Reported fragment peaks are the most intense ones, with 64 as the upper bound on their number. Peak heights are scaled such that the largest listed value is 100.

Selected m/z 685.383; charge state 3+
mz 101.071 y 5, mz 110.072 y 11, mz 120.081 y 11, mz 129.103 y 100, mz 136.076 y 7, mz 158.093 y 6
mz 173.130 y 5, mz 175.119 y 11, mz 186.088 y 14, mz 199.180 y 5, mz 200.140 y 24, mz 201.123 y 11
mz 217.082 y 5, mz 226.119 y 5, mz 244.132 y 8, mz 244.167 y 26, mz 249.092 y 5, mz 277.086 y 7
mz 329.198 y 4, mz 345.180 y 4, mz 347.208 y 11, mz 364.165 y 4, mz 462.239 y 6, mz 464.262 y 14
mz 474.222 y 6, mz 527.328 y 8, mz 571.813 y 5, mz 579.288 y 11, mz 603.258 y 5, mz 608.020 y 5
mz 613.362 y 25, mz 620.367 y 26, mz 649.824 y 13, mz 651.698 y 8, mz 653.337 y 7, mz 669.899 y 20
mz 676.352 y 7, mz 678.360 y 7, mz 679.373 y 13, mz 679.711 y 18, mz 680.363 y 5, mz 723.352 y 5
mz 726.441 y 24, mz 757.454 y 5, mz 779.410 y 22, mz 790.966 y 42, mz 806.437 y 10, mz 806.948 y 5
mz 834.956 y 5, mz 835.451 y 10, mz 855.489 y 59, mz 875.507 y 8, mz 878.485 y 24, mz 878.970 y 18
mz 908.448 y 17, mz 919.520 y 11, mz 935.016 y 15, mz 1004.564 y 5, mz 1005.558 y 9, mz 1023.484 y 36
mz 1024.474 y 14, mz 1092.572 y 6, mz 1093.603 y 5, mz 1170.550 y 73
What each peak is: y1 = 175.119, y10²⁺ = 527.328, y12²⁺ = 620.367, y13²⁺ = 669.899, y14²⁺ = 726.441, y15²⁺ = 790.966, y16²⁺ = 855.489, y17²⁺ = 919.520, y18³⁺ = 651.698, b2 = 217.082, b3 = 345.180, b4 = 474.222, b5 = 603.258, y1-NH3 = 158.093, p-H2O³⁺ = 679.373, p-NH3³⁺ = 679.711
Likeliest peptide: TDKEELVGEALRGLPLSAR, highly likely
Calculated monoisotopic mass: 2053.1168 Da
Share of listed intensity explained: 29%
Backbone bonds with an ion: 9 of 18
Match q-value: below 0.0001
Species: Acididesulfobacillus acetoxydans
Stretches of unproven order: G8-E9, A10-A18

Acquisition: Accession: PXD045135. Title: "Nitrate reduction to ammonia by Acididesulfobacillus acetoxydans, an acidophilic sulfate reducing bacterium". The sample was obtained from Acididesulfobacillus acetoxydans. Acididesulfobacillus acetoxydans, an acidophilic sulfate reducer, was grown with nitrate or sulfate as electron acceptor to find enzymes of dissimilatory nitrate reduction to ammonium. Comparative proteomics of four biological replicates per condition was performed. Sample details: strain: DSM 29876; material: cells; medium: anoxic basal medium with glycerol and yeast extract; time: mid-exponential phase; treatment: nitrate as electron acceptor (20 mM nitrate). Peptides were produced with trypsin as the protease. Peptides were fragmented with HCD and the spectra were recorded on Orbitrap Exploris 480.